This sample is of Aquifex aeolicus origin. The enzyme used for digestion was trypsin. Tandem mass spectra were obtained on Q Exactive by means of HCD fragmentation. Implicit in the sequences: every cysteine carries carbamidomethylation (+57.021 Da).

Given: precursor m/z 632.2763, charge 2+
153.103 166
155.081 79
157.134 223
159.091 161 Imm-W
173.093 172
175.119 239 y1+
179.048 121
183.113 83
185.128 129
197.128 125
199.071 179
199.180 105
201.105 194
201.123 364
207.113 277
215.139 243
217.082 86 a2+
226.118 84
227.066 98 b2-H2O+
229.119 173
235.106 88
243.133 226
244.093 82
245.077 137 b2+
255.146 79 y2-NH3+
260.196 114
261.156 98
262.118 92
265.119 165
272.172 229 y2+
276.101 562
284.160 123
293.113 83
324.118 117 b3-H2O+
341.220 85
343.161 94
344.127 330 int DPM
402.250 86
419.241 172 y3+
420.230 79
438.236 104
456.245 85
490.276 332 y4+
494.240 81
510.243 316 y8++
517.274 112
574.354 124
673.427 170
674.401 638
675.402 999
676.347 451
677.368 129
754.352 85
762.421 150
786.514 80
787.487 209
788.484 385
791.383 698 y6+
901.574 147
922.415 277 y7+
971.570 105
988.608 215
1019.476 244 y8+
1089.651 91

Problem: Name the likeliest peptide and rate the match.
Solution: EDPMDWAFPR [0.99]

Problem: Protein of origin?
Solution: Aminotransferase (aspC2, O67864), residues 3 to 12.

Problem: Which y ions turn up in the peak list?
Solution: y1, y2, y3, y4, y6, y7 and y8.